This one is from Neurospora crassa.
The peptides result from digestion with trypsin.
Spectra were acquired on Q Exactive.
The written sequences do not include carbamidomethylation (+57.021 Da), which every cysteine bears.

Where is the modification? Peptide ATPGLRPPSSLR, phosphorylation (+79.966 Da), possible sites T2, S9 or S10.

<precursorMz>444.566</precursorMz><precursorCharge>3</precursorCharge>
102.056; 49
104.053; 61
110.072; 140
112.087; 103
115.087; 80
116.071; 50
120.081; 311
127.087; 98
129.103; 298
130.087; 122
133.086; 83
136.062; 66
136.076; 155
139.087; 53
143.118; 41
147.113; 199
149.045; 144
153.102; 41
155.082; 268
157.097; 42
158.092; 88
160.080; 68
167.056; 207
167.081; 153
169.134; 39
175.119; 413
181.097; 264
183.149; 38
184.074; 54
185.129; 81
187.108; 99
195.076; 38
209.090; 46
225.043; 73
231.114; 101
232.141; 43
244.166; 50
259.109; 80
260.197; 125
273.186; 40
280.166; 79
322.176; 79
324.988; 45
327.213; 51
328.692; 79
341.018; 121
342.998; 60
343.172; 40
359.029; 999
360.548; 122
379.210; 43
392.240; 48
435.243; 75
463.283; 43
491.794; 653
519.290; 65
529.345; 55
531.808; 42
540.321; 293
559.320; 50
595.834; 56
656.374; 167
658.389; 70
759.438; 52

A fit to y9++ at 491.794, y10++ at 540.321 and y6 at 656.374 is obtained with T2 and not with S9. The fragment evidence, y9++ at 491.794, y10++ at 540.321 and y6 at 656.374, agrees with T2 but not with S10. Answer: T2 (AT[+79.9663]PGLRPPSSLR).

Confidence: very high
Peak identities:
m/z 112.087: Imm-R-NH3
m/z 155.082: b2-H3PO4
m/z 158.092: y1-NH3
m/z 175.119: y1
m/z 280.166: y5++
m/z 327.213: GLR internal
m/z 328.692: y6++
m/z 360.548: y10+++
m/z 463.283: y8++
m/z 491.794: y9++
m/z 531.808: y10-NH3++
m/z 540.321: y10++
m/z 559.320: y5
m/z 656.374: y6